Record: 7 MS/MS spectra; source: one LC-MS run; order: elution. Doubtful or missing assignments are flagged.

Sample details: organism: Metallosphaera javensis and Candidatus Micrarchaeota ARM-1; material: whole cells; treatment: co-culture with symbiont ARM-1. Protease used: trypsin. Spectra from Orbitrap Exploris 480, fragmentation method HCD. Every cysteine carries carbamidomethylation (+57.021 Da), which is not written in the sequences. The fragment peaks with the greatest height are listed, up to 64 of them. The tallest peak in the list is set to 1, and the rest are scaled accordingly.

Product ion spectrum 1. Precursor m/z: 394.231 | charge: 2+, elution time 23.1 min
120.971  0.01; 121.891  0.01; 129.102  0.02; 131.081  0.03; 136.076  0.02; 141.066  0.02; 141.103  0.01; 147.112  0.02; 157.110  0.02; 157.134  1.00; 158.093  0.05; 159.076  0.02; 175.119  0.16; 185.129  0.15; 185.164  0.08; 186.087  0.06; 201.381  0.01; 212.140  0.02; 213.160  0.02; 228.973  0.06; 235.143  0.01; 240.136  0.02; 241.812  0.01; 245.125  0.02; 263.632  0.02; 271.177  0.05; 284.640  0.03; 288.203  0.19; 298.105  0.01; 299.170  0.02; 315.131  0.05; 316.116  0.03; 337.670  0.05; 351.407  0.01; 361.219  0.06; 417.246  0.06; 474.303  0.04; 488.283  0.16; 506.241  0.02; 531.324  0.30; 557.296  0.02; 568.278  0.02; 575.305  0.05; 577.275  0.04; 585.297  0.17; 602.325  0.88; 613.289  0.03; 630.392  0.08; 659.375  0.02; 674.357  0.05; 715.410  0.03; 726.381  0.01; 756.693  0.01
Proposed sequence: AINAEIR at M+1 (90%)
Modifications: none
Formula: C33H59N11O11
Calculated mass: 785.4396 Da
Assignments:
120.971  0.01 <unassigned>; 121.891  0.01 <unassigned>; 129.102  0.02 <unassigned>; 131.081  0.03 <unassigned>; 136.076  0.02 <unassigned>; 141.066  0.02 <unassigned>; 141.103  0.01 <unassigned>; 147.112  0.02 <unassigned>; 157.110  0.02 <y1-H2O>; 157.134  1.00 <a2>; 158.093  0.05 <y1-NH3>; 159.076  0.02 <unassigned>; 175.119  0.16 <y1>; 185.129  0.15 <b2>; 185.164  0.08 <unassigned>; 186.087  0.06 <internal NA>; 201.381  0.01 <unassigned>; 212.140  0.02 <unassigned>; 213.160  0.02 <unassigned>; 228.973  0.06 <unassigned>; 235.143  0.01 <unassigned>; 240.136  0.02 <unassigned>; 241.812  0.01 <unassigned>; 245.125  0.02 <unassigned>; 263.632  0.02 <unassigned>; 271.177  0.05 <a3>; 284.640  0.03 <unassigned>; 288.203  0.19 <y2>; 298.105  0.01 <unassigned>; 299.170  0.02 <b3>; 315.131  0.05 <internal NAE>; 316.116  0.03 <unassigned>; 337.670  0.05 <unassigned>; 351.407  0.01 <unassigned>; 361.219  0.06 <unassigned>; 417.246  0.06 <y3>; 474.303  0.04 <unassigned>; 488.283  0.16 <y4>; 506.241  0.02 <unassigned>; 531.324  0.30 <unassigned>; 557.296  0.02 <unassigned>; 568.278  0.02 <unassigned>; 575.305  0.05 <unassigned>; 577.275  0.04 <unassigned>; 585.297  0.17 <y5-NH3>; 602.325  0.88 <y5>; 613.289  0.03 <unassigned>; 630.392  0.08 <unassigned>; 659.375  0.02 <unassigned>; 674.357  0.05 <unassigned>; 715.410  0.03 <y6>; 726.381  0.01 <unassigned>; 756.693  0.01 <unassigned>

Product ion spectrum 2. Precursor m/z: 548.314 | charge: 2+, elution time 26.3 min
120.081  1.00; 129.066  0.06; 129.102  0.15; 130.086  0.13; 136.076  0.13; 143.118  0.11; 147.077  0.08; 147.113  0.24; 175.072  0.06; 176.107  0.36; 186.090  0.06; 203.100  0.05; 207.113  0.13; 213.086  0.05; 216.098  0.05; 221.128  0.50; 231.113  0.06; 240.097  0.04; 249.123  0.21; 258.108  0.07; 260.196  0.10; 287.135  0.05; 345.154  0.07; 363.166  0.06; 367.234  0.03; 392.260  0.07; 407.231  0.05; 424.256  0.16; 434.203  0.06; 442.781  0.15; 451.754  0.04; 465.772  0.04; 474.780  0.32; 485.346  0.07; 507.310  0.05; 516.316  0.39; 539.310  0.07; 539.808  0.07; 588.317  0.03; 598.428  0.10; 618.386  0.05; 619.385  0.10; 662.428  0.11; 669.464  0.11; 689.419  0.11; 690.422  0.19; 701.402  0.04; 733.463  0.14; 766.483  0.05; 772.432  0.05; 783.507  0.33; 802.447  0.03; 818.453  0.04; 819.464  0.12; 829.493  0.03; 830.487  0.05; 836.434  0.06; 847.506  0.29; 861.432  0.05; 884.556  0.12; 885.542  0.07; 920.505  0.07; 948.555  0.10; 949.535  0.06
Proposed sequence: FTNALK[Methyl]M[Oxidation]LK (90%)
Modifications: methylation on K6 and oxidation on M7
Formula: C50H86N12O13S
Calculated mass: 1094.6158 Da
Assignments:
120.081  1.00 <immonium F>; 129.066  0.06 <unassigned>; 129.102  0.15 <y1-H2O>; 130.086  0.13 <y1-NH3>; 136.076  0.13 <unassigned>; 143.118  0.11 <unassigned>; 147.077  0.08 <unassigned>; 147.113  0.24 <y1>; 175.072  0.06 <unassigned>; 176.107  0.36 <unassigned>; 186.090  0.06 <unassigned>; 203.100  0.05 <unassigned>; 207.113  0.13 <unassigned>; 213.086  0.05 <unassigned>; 216.098  0.05 <internal TN>; 221.128  0.50 <a2>; 231.113  0.06 <b2-H2O>; 240.097  0.04 <unassigned>; 249.123  0.21 <b2>; 258.108  0.07 <unassigned>; 260.196  0.10 <y2>; 287.135  0.05 <internal TNA>; 345.154  0.07 <b3-H2O>; 363.166  0.06 <b3>; 367.234  0.03 <y6++>; 392.260  0.07 <y7-CH4SO++>; 407.231  0.05 <y3>; 424.256  0.16 <y7++>; 434.203  0.06 <b4>; 442.781  0.15 <y8-CH4SO++>; 451.754  0.04 <unassigned>; 465.772  0.04 <y8-H2O++>; 474.780  0.32 <y8++>; 485.346  0.07 <y4-CH4SO>; 507.310  0.05 <unassigned>; 516.316  0.39 <p-CH4SO++>; 539.310  0.07 <p-H2O++>; 539.808  0.07 <p-H2O++ iso1>; 588.317  0.03 <unassigned>; 598.428  0.10 <y5-CH4SO>; 618.386  0.05 <unassigned>; 619.385  0.10 <unassigned>; 662.428  0.11 <y5>; 669.464  0.11 <y6-CH4SO>; 689.419  0.11 <unassigned>; 690.422  0.19 <unassigned>; 701.402  0.04 <unassigned>; 733.463  0.14 <y6>; 766.483  0.05 <unassigned>; 772.432  0.05 <b7-CH4SO>; 783.507  0.33 <y7-CH4SO>; 802.447  0.03 <unassigned>; 818.453  0.04 <unassigned>; 819.464  0.12 <unassigned>; 829.493  0.03 <unassigned>; 830.487  0.05 <y7-NH3>; 836.434  0.06 <b7>; 847.506  0.29 <y7>; 861.432  0.05 <unassigned>; 884.556  0.12 <y8-CH4SO>; 885.542  0.07 <unassigned>; 920.505  0.07 <unassigned>; 948.555  0.10 <y8>; 949.535  0.06 <unassigned>

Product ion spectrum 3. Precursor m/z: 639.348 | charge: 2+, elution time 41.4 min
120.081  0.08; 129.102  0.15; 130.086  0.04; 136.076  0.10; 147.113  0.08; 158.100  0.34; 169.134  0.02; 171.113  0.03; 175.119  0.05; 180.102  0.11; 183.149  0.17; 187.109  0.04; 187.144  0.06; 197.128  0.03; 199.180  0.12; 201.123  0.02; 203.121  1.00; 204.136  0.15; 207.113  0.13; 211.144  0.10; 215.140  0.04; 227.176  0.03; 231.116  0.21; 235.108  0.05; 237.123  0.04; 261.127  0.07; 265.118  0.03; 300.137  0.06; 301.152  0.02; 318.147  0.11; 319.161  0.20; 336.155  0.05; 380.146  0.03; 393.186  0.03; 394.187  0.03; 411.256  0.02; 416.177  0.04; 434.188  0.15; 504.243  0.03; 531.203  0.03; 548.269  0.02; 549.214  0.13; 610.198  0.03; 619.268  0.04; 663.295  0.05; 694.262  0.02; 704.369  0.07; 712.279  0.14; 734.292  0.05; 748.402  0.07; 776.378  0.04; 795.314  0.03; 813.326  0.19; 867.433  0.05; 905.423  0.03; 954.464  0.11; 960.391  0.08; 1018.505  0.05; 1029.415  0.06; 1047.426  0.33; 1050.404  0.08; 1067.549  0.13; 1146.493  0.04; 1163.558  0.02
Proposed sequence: PILSYGTGGISGR (75%); else other (25%)
Assignments:
120.081  0.08 <unassigned>; 129.102  0.15 <unassigned>; 130.086  0.04 <unassigned>; 136.076  0.10 <immonium Y>; 147.113  0.08 <unassigned>; 158.100  0.34 <unassigned>; 169.134  0.02 <unassigned>; 171.113  0.03 <unassigned>; 175.119  0.05 <y1>; 180.102  0.11 <unassigned>; 183.149  0.17 <a2>; 187.109  0.04 <unassigned>; 187.144  0.06 <unassigned>; 197.128  0.03 <unassigned>; 199.180  0.12 <unassigned>; 201.123  0.02 <unassigned>; 203.121  1.00 <unassigned>; 204.136  0.15 <unassigned>; 207.113  0.13 <unassigned>; 211.144  0.10 <b2>; 215.140  0.04 <unassigned>; 227.176  0.03 <unassigned>; 231.116  0.21 <unassigned>; 235.108  0.05 <unassigned>; 237.123  0.04 <unassigned>; 261.127  0.07 <unassigned>; 265.118  0.03 <unassigned>; 300.137  0.06 <unassigned>; 301.152  0.02 <unassigned>; 318.147  0.11 <unassigned>; 319.161  0.20 <unassigned>; 336.155  0.05 <unassigned>; 380.146  0.03 <unassigned>; 393.186  0.03 <unassigned>; 394.187  0.03 <unassigned>; 411.256  0.02 <b4>; 416.177  0.04 <unassigned>; 434.188  0.15 <unassigned>; 504.243  0.03 <unassigned>; 531.203  0.03 <unassigned>; 548.269  0.02 <unassigned>; 549.214  0.13 <unassigned>; 610.198  0.03 <unassigned>; 619.268  0.04 <unassigned>; 663.295  0.05 <unassigned>; 694.262  0.02 <unassigned>; 704.369  0.07 <y8>; 712.279  0.14 <unassigned>; 734.292  0.05 <unassigned>; 748.402  0.07 <unassigned>; 776.378  0.04 <unassigned>; 795.314  0.03 <unassigned>; 813.326  0.19 <unassigned>; 867.433  0.05 <y9>; 905.423  0.03 <unassigned>; 954.464  0.11 <y10>; 960.391  0.08 <unassigned>; 1018.505  0.05 <unassigned>; 1029.415  0.06 <unassigned>; 1047.426  0.33 <unassigned>; 1050.404  0.08 <unassigned>; 1067.549  0.13 <y11>; 1146.493  0.04 <unassigned>; 1163.558  0.02 <unassigned>

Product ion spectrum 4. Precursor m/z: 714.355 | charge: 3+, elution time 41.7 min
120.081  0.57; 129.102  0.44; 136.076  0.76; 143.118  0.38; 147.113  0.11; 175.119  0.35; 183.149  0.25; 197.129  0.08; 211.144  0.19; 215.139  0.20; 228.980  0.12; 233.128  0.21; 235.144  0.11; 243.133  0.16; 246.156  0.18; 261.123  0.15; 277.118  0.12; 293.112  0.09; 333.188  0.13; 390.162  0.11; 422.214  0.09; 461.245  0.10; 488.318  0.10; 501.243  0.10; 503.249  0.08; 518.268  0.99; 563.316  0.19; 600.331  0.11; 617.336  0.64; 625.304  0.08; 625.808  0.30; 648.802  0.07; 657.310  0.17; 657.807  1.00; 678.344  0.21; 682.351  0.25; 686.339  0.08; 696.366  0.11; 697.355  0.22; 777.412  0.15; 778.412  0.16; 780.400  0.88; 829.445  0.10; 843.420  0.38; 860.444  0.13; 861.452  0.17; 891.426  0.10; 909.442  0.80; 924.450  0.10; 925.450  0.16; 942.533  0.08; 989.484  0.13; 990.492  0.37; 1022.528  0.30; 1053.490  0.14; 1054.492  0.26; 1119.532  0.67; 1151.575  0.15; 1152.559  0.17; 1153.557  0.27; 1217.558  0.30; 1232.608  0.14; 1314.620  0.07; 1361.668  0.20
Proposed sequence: LK[Methyl]TENNEFEIEYVGQGTR (65%); else LKTE[Methyl]NNEFEIEYVGQGTR (20%); else other (15%)
Assignments (top candidate):
120.081  0.57 <immonium F>; 129.102  0.44 <unassigned>; 136.076  0.76 <immonium Y>; 143.118  0.38 <unassigned>; 147.113  0.11 <unassigned>; 175.119  0.35 <y1>; 183.149  0.25 <unassigned>; 197.129  0.08 <unassigned>; 211.144  0.19 <unassigned>; 215.139  0.20 <internal EI-CO>; 228.980  0.12 <unassigned>; 233.128  0.21 <unassigned>; 235.144  0.11 <unassigned>; 243.133  0.16 <internal EI>; 246.156  0.18 <unassigned>; 261.123  0.15 <unassigned>; 277.118  0.12 <internal EF>; 293.112  0.09 <internal EY>; 333.188  0.13 <y3>; 390.162  0.11 <unassigned>; 422.214  0.09 <b7++>; 461.245  0.10 <y4>; 488.318  0.10 <unassigned>; 501.243  0.10 <y5-NH3>; 503.249  0.08 <y9-NH3++>; 518.268  0.99 <y5>; 563.316  0.19 <unassigned>; 600.331  0.11 <b5>; 617.336  0.64 <y6>; 625.304  0.08 <unassigned>; 625.808  0.30 <unassigned>; 648.802  0.07 <unassigned>; 657.310  0.17 <unassigned>; 657.807  1.00 <unassigned>; 678.344  0.21 <unassigned>; 682.351  0.25 <unassigned>; 686.339  0.08 <unassigned>; 696.366  0.11 <b6-H2O>; 697.355  0.22 <b6-NH3>; 777.412  0.15 <unassigned>; 778.412  0.16 <unassigned>; 780.400  0.88 <y7>; 829.445  0.10 <unassigned>; 843.420  0.38 <b7>; 860.444  0.13 <unassigned>; 861.452  0.17 <unassigned>; 891.426  0.10 <y8-H2O>; 909.442  0.80 <y8>; 924.450  0.10 <b16-H2O++>; 925.450  0.16 <unassigned>; 942.533  0.08 <unassigned>; 989.484  0.13 <unassigned>; 990.492  0.37 <b8>; 1022.528  0.30 <y9>; 1053.490  0.14 <unassigned>; 1054.492  0.26 <unassigned>; 1119.532  0.67 <b9>; 1151.575  0.15 <y10>; 1152.559  0.17 <unassigned>; 1153.557  0.27 <unassigned>; 1217.558  0.30 <unassigned>; 1232.608  0.14 <b10>; 1314.620  0.07 <unassigned>; 1361.668  0.20 <b11>

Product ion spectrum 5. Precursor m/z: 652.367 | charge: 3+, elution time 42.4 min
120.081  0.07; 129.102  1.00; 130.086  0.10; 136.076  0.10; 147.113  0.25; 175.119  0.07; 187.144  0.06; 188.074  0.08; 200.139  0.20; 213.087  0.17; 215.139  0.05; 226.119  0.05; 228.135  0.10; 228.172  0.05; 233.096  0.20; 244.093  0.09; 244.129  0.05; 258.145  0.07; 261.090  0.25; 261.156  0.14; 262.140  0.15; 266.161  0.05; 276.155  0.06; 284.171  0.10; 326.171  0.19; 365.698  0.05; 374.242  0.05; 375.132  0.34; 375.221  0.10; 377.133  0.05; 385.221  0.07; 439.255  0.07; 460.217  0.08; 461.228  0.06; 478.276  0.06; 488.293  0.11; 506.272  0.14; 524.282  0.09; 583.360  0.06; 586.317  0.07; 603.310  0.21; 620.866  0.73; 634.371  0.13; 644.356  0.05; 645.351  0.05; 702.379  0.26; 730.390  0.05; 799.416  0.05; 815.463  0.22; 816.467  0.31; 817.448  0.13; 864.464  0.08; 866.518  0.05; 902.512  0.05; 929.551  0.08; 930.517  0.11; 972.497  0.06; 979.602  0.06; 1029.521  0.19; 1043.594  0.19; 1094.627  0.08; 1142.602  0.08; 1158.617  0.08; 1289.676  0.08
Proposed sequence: VKPDIIFLGPDQK[Methyl]VDEK (15%); else VKPDIIFLGPD[Methyl]QKVDEK (10%); else VKPDIIFLGPDQKVD[Methyl]EK (10%); else other (65%)
Assignments (top candidate):
120.081  0.07 <immonium F>; 129.102  1.00 <y1-H2O>; 130.086  0.10 <y1-NH3>; 136.076  0.10 <unassigned>; 147.113  0.25 <y1>; 175.119  0.07 <unassigned>; 187.144  0.06 <unassigned>; 188.074  0.08 <unassigned>; 200.139  0.20 <unassigned>; 213.087  0.17 <unassigned>; 215.139  0.05 <unassigned>; 226.119  0.05 <unassigned>; 228.135  0.10 <unassigned>; 228.172  0.05 <b2>; 233.096  0.20 <unassigned>; 244.093  0.09 <unassigned>; 244.129  0.05 <unassigned>; 258.145  0.07 <y2-H2O>; 261.090  0.25 <unassigned>; 261.156  0.14 <unassigned>; 262.140  0.15 <unassigned>; 266.161  0.05 <unassigned>; 276.155  0.06 <y2>; 284.171  0.10 <unassigned>; 326.171  0.19 <unassigned>; 365.698  0.05 <unassigned>; 374.242  0.05 <unassigned>; 375.132  0.34 <unassigned>; 375.221  0.10 <unassigned>; 377.133  0.05 <unassigned>; 385.221  0.07 <unassigned>; 439.255  0.07 <unassigned>; 460.217  0.08 <unassigned>; 461.228  0.06 <unassigned>; 478.276  0.06 <unassigned>; 488.293  0.11 <unassigned>; 506.272  0.14 <unassigned>; 524.282  0.09 <unassigned>; 583.360  0.06 <unassigned>; 586.317  0.07 <unassigned>; 603.310  0.21 <unassigned>; 620.866  0.73 <unassigned>; 634.371  0.13 <unassigned>; 644.356  0.05 <unassigned>; 645.351  0.05 <unassigned>; 702.379  0.26 <unassigned>; 730.390  0.05 <unassigned>; 799.416  0.05 <unassigned>; 815.463  0.22 <unassigned>; 816.467  0.31 <unassigned>; 817.448  0.13 <unassigned>; 864.464  0.08 <y15++>; 866.518  0.05 <unassigned>; 902.512  0.05 <unassigned>; 929.551  0.08 <unassigned>; 930.517  0.11 <unassigned>; 972.497  0.06 <y8>; 979.602  0.06 <unassigned>; 1029.521  0.19 <y9>; 1043.594  0.19 <unassigned>; 1094.627  0.08 <unassigned>; 1142.602  0.08 <y10>; 1158.617  0.08 <unassigned>; 1289.676  0.08 <y11>

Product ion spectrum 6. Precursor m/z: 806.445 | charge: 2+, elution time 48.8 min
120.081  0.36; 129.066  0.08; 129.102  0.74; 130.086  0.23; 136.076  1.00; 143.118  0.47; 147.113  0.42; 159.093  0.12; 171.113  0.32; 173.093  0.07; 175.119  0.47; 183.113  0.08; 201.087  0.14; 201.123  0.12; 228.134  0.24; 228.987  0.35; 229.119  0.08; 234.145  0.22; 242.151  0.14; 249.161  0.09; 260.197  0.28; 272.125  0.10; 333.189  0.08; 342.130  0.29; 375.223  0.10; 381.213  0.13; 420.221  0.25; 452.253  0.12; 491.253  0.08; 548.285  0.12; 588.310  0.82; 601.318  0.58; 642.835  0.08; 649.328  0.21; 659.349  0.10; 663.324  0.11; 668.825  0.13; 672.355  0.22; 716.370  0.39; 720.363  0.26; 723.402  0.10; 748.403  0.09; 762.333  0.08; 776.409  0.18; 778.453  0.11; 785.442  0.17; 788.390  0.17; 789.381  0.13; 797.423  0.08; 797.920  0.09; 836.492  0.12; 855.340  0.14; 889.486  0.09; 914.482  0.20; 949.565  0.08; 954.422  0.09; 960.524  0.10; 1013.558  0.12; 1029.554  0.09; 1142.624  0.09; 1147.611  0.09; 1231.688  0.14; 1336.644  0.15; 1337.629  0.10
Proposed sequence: LH[Oxidation]TASHIIASIAFSK (35%); else LHTASH[Oxidation]IIASIAFSK (35%); else other (30%)
Assignments (top candidate):
120.081  0.36 <immonium F>; 129.066  0.08 <unassigned>; 129.102  0.74 <y1-H2O>; 130.086  0.23 <y1-NH3>; 136.076  1.00 <unassigned>; 143.118  0.47 <unassigned>; 147.113  0.42 <y1>; 159.093  0.12 <unassigned>; 171.113  0.32 <unassigned>; 173.093  0.07 <unassigned>; 175.119  0.47 <unassigned>; 183.113  0.08 <unassigned>; 201.087  0.14 <unassigned>; 201.123  0.12 <unassigned>; 228.134  0.24 <unassigned>; 228.987  0.35 <unassigned>; 229.119  0.08 <unassigned>; 234.145  0.22 <y2>; 242.151  0.14 <unassigned>; 249.161  0.09 <unassigned>; 260.197  0.28 <unassigned>; 272.125  0.10 <unassigned>; 333.189  0.08 <unassigned>; 342.130  0.29 <unassigned>; 375.223  0.10 <unassigned>; 381.213  0.13 <y3>; 420.221  0.25 <unassigned>; 452.253  0.12 <y4>; 491.253  0.08 <unassigned>; 548.285  0.12 <unassigned>; 588.310  0.82 <unassigned>; 601.318  0.58 <unassigned>; 642.835  0.08 <unassigned>; 649.328  0.21 <unassigned>; 659.349  0.10 <unassigned>; 663.324  0.11 <b6>; 668.825  0.13 <unassigned>; 672.355  0.22 <unassigned>; 716.370  0.39 <unassigned>; 720.363  0.26 <unassigned>; 723.402  0.10 <y7>; 748.403  0.09 <unassigned>; 762.333  0.08 <unassigned>; 776.409  0.18 <b7>; 778.453  0.11 <unassigned>; 785.442  0.17 <unassigned>; 788.390  0.17 <unassigned>; 789.381  0.13 <unassigned>; 797.423  0.08 <unassigned>; 797.920  0.09 <p-NH3++>; 836.492  0.12 <y8>; 855.340  0.14 <unassigned>; 889.486  0.09 <b8>; 914.482  0.20 <unassigned>; 949.565  0.08 <y9>; 954.422  0.09 <unassigned>; 960.524  0.10 <b9>; 1013.558  0.12 <unassigned>; 1029.554  0.09 <b10-H2O>; 1142.624  0.09 <b11-H2O>; 1147.611  0.09 <unassigned>; 1231.688  0.14 <b12>; 1336.644  0.15 <unassigned>; 1337.629  0.10 <unassigned>

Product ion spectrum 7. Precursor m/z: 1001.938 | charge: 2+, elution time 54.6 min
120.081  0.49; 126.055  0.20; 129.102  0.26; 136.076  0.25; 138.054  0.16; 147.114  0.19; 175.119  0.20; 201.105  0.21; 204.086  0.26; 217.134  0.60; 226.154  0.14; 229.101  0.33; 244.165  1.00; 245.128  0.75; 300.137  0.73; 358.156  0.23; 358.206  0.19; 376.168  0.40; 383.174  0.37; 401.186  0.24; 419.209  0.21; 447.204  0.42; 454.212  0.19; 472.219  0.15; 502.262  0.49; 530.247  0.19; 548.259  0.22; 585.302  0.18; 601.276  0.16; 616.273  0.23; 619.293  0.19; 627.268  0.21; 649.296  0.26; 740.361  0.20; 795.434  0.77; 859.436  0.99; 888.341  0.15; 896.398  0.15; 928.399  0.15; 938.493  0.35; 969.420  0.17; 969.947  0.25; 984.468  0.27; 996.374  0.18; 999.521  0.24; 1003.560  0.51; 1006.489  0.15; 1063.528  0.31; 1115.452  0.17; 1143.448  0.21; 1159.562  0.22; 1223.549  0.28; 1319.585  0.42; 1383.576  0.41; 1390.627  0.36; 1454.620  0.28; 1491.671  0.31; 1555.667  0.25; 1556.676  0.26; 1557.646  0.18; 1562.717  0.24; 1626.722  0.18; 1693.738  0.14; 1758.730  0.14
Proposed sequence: FPMATACCGFPLM[Oxidation]GSNPK at M+1 (99%)
Modifications: oxidation on M13
Formula: C86H132N22O25S4
Calculated mass: 2000.8617 Da
Assignments:
120.081  0.49 <immonium F>; 126.055  0.20 <unassigned>; 129.102  0.26 <y1-H2O>; 136.076  0.25 <unassigned>; 138.054  0.16 <unassigned>; 147.114  0.19 <y1>; 175.119  0.20 <unassigned>; 201.105  0.21 <internal PM-CO>; 204.086  0.26 <unassigned>; 217.134  0.60 <a2>; 226.154  0.14 <y2-H2O>; 229.101  0.33 <internal PM>; 244.165  1.00 <y2>; 245.128  0.75 <b2>; 300.137  0.73 <internal PMA>; 358.156  0.23 <b3-H2O>; 358.206  0.19 <y3>; 376.168  0.40 <b3>; 383.174  0.37 <unassigned>; 401.186  0.24 <internal PMAT>; 419.209  0.21 <a4>; 447.204  0.42 <b4>; 454.212  0.19 <unassigned>; 472.219  0.15 <internal PMATA>; 502.262  0.49 <y5>; 530.247  0.19 <b5-H2O>; 548.259  0.22 <b5>; 585.302  0.18 <y6-CH4SO>; 601.276  0.16 <b6-H2O>; 616.273  0.23 <internal PLM[Oxidation]GSN>; 619.293  0.19 <b6>; 627.268  0.21 <unassigned>; 649.296  0.26 <y6>; 740.361  0.20 <unassigned>; 795.434  0.77 <y8-CH4SO>; 859.436  0.99 <y8>; 888.341  0.15 <unassigned>; 896.398  0.15 <unassigned>; 928.399  0.15 <unassigned>; 938.493  0.35 <unassigned>; 969.420  0.17 <unassigned>; 969.947  0.25 <unassigned>; 984.468  0.27 <unassigned>; 996.374  0.18 <b9>; 999.521  0.24 <y10-CH4SO>; 1003.560  0.51 <unassigned>; 1006.489  0.15 <y9>; 1063.528  0.31 <y10>; 1115.452  0.17 <a10>; 1143.448  0.21 <b10>; 1159.562  0.22 <y11-CH4SO>; 1223.549  0.28 <y11>; 1319.585  0.42 <y12-CH4SO>; 1383.576  0.41 <y12>; 1390.627  0.36 <y13-CH4SO>; 1454.620  0.28 <y13>; 1491.671  0.31 <y14-CH4SO>; 1555.667  0.25 <y14>; 1556.676  0.26 <y14 iso1>; 1557.646  0.18 <b14>; 1562.717  0.24 <y15-CH4SO>; 1626.722  0.18 <y15>; 1693.738  0.14 <y16-CH4SO>; 1758.730  0.14 <b16>